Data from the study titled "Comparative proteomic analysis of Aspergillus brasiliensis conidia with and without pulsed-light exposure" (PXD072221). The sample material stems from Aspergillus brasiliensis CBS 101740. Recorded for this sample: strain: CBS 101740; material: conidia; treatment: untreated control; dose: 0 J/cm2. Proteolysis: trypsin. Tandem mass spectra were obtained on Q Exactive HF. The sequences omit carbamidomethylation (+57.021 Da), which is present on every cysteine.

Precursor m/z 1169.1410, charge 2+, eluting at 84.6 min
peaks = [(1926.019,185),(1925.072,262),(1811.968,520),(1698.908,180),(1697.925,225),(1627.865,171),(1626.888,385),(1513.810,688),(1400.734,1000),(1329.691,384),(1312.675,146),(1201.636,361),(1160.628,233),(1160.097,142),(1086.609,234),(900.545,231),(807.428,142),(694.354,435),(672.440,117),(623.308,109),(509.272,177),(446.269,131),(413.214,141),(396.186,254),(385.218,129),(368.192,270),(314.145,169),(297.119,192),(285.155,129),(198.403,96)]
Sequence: QGGAVINALLAQDADVEILAVTR
ID confidence: 99%
Mods: none; Calculated monoisotopic mass: 2336.2700 Da; Backbone bonds with an ion: 13 of 22; Source protein: NmrA-like domain-containing protein (ASPBRDRAFT_36379, A0A1L9UZQ4); Position in protein: 14-36; Neutral mass: 2336.267 Da; Order not fixed by the main ion series: Q1-A4, A14-D15, V16-E17, A20-R23
Labelled peaks: 446.269 is y4, 672.440 is y6, 900.545 is y8, 1086.609 is y10, 1201.636 is y11, 1329.691 is y12, 1400.734 is y13, 1513.810 is y14, 1626.888 is y15, 1697.925 is y16, 1811.968 is y17, 1925.072 is y18, 314.145 is b4, 413.214 is b5, 1312.675 is y12-NH3, 297.119 is b4-NH3, 396.186 is b5-NH3, 509.272 is b6-NH3, 623.308 is b7-NH3, 694.354 is b8-NH3, 807.428 is b9-NH3, 385.218 is a5, 1160.628 is prec-NH3++, 285.155 is int(GGAV)